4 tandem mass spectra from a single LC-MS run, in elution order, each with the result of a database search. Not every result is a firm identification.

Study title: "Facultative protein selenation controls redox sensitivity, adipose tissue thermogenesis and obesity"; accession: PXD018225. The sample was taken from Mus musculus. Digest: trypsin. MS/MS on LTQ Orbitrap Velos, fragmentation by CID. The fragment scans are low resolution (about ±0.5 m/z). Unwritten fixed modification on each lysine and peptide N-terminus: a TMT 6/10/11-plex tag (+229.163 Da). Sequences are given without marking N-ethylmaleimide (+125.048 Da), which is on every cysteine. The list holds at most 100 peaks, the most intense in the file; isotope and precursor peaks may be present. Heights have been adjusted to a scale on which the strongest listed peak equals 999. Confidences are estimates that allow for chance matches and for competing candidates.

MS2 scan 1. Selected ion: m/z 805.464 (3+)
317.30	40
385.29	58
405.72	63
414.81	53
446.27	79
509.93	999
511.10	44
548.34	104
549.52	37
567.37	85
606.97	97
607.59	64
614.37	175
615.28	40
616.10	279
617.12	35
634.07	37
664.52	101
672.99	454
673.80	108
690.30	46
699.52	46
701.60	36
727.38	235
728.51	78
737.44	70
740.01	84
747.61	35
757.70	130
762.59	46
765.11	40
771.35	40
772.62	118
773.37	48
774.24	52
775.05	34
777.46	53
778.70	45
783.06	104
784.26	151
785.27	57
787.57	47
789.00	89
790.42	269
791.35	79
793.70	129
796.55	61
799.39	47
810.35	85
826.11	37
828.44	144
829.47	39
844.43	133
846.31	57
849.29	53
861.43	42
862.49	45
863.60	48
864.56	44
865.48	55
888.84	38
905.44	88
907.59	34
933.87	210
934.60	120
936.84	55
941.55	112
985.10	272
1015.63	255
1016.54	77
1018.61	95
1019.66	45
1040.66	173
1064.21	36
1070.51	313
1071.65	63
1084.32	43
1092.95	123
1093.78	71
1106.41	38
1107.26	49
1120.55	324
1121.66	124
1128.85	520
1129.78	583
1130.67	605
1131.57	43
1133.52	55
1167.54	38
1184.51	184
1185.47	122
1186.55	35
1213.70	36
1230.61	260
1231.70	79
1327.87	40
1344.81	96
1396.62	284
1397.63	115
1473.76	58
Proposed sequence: ST(fo)PAITLENPDIKYPLR [0.50]; S(fo)TPAITLENPDIKYPLR [0.35]
Assignments for the leading candidate: 385.29 y3; 446.27 b2; 509.93 y6^2; 548.34 y4; 549.52 y4 isotope; 567.37 y7^2; 606.97 y8-18^2; 614.37 b4; 615.28 b4 isotope; 616.10 y8^2; 672.99 y9^2; 727.38 b5; 728.51 b5 isotope; 737.44 y10^2; 793.70 y11^2; 810.35 b6-18; 828.44 b6; 829.47 b6 isotope; 844.43 y12^2; 905.44 y5; 933.87 b13^2; 941.55 b7; 985.10 y15^2; 1015.63 b14^2; 1018.61 y6; 1019.66 y6 isotope; 1040.66 y16-18^2; 1064.21 b15^2; 1070.51 b8; 1071.65 b8 isotope; 1120.55 b16^2; 1133.52 y7; 1167.54 b9-17; 1184.51 b9; 1185.47 b9 isotope; 1230.61 y8; 1231.70 y8 isotope; 1344.81 y9; 1396.62 b11; 1397.63 b11 isotope; 1473.76 y10

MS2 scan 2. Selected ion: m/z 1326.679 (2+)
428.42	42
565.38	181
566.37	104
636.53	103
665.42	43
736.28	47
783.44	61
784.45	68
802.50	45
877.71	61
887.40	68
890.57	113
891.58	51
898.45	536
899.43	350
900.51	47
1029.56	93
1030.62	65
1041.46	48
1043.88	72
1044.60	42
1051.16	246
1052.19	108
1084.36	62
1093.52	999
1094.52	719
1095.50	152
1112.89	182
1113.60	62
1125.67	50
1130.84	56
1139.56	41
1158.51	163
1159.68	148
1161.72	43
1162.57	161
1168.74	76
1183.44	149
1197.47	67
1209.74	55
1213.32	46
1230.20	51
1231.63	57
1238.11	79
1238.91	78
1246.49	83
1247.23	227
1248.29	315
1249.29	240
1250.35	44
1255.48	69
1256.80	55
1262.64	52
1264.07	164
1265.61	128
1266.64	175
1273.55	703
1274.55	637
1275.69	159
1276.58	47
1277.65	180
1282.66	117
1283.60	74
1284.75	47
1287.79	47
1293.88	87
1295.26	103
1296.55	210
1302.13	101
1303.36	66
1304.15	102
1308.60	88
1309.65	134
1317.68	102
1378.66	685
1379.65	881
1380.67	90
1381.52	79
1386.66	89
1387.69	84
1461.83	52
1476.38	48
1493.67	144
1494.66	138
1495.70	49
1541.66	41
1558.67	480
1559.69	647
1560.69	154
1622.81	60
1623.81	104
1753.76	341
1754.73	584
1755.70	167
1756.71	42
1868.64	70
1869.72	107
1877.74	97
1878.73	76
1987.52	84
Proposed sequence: VVHAFDMEDLGDKAVYCR isolated at M+1 [0.99]
Assignments: 565.38 b3; 665.42 y4; 736.28 y5; 783.44 b5; 898.45 b6; 899.43 b6 isotope; 1029.56 b7; 1030.62 b7 isotope; 1043.88 y15^2; 1093.52 y6; 1094.52 y6 isotope; 1158.51 b8; 1159.68 b8 isotope; 1255.48 b9-18; 1265.61 y8; 1273.55 b9; 1274.55 b9 isotope; 1378.66 y9; 1386.66 b10; 1387.69 b10 isotope; 1493.67 y10; 1494.66 y10 isotope; 1541.66 b12-17; 1558.67 b12; 1622.81 y11; 1753.76 y12

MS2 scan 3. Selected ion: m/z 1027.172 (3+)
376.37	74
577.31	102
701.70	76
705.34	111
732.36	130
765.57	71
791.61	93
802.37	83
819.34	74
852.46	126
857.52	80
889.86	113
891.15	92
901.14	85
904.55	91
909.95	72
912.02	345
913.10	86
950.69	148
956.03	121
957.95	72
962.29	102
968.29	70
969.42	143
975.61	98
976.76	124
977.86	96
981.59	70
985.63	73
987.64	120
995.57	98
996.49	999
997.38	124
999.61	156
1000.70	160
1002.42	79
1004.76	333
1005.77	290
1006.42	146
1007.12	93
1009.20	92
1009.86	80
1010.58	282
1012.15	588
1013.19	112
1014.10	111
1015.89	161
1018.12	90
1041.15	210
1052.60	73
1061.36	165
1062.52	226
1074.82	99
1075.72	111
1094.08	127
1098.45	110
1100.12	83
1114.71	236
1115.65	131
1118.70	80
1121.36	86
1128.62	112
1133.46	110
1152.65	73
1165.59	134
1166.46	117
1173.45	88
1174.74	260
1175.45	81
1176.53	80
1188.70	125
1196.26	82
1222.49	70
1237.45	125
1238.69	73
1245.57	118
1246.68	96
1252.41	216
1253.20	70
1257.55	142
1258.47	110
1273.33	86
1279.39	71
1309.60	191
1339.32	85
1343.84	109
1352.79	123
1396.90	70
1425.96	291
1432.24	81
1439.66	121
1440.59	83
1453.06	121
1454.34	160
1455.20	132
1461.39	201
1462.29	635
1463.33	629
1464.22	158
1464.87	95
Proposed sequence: GNS(fo)SESIEAIREYEEEFFQNSK [0.35]; GNSS(fo)ESIEAIREYEEEFFQNSK [0.35]; GNSSES(fo)IEAIREYEEEFFQNSK [0.10]
Assignments for the leading candidate: 376.37 y1; 577.31 y3; 701.70 b11^2; 705.34 y4; 732.36 b5; 802.37 b6-17; 819.34 b6; 852.46 y5; 912.02 b14^2; 976.76 b15^2; 981.59 y6-18; 999.61 y6; 1009.86 y14^2; 1041.15 b16^2; 1061.36 b8; 1074.82 y15^2; 1114.71 b17^2; 1128.62 y7; 1174.74 y17^2; 1245.57 b10; 1246.68 b10 isotope; 1252.41 b19^2; 1257.55 y8; 1258.47 y8 isotope; 1352.79 b21^2

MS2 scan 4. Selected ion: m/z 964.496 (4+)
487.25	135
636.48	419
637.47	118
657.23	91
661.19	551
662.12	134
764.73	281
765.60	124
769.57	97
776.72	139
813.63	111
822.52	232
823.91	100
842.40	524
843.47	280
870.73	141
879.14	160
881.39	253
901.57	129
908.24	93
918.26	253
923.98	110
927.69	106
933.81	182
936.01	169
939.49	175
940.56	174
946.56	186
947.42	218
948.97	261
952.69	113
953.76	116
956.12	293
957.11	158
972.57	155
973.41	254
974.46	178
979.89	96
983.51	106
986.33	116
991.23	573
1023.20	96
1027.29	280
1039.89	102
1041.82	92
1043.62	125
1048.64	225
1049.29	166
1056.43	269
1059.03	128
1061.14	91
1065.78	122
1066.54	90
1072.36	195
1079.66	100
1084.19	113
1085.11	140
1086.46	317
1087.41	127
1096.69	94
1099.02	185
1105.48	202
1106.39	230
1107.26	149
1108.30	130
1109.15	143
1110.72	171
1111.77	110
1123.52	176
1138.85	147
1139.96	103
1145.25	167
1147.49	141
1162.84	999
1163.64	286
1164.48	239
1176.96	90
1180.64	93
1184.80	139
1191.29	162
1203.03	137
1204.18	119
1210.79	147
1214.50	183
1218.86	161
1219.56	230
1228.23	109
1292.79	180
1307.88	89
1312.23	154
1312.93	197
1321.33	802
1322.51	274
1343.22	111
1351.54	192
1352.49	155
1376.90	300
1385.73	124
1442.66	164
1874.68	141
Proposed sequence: AVSPEEMLQGFLNNN(deam)SHLDKDCGELILQR [0.50]; AVSPEEMLQGFLN(deam)NNSHLDKDCGELILQR [0.30]; AVSPEEMLQGFLNN(deam)NSHLDKDCGELILQR [0.15]
Assignments for the leading candidate: 487.25 b3; 636.48 b10^2; 661.19 y14^3; 822.52 y11^2; 842.40 b6; 843.47 b6 isotope; 879.14 y12^2; 972.57 b16-18^2; 973.41 b7; 974.46 b7 isotope; 991.23 y14^2; 1048.64 y15^2; 1056.43 y8; 1086.46 b8; 1087.41 b8 isotope; 1105.48 y16^2; 1106.39 b18^2; 1162.84 y17^2; 1214.50 b9; 1292.79 y19^2; 1321.33 y20^2